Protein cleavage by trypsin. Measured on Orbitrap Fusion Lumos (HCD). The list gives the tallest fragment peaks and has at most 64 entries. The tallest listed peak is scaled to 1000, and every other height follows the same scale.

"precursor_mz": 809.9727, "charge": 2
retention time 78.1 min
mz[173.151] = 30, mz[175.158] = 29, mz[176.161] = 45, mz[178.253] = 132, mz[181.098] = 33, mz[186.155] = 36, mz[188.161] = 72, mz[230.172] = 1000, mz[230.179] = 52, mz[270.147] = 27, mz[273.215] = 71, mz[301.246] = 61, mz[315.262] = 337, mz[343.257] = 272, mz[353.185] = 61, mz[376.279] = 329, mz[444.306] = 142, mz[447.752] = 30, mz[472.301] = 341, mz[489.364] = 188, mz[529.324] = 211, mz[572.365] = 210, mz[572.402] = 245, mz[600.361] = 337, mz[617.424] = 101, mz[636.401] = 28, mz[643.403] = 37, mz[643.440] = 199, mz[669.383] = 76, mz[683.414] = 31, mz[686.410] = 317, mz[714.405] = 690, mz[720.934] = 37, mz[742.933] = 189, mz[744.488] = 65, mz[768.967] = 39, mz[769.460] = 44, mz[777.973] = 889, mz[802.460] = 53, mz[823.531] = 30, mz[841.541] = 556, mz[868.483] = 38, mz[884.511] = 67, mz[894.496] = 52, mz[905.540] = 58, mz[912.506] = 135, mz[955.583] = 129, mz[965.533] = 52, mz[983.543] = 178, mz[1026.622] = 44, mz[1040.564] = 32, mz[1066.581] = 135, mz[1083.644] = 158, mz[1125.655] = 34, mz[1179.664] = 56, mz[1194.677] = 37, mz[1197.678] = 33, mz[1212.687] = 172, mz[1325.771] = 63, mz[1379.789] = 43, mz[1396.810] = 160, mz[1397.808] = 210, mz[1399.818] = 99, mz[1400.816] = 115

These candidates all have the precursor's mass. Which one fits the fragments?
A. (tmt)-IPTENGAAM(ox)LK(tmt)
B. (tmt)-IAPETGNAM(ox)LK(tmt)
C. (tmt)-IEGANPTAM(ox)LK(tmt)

Answer: C, (tmt)-IEGANPTAM(ox)LK(tmt). Compare the matched b and y ions: 6 for A, 6 for B and 11 for C.

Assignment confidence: 99%
Peaks accounted for:
230.17	cleaved tag
270.15	internal PTA
315.26	a1
343.26	b1
376.28	y1
444.31	a2
472.30	b2
489.36	y2
529.32	b3
572.37	a4
572.40	y3-CH4SO
600.36	b4
636.40	y3
643.44	y4-CH4SO
686.41	a5
714.41	b5
744.49	y5-CH4SO
777.97	p-CH4SO++
841.54	y6-CH4SO
884.51	a7
894.50	b7-H2O
905.54	y6
912.51	b7
955.58	y7-CH4SO
965.53	b8-H2O
983.54	b8
1026.62	y8-CH4SO
1066.58	b9-CH4SO
1083.64	y9-CH4SO
1179.66	b10-CH4SO
1212.69	y10-CH4SO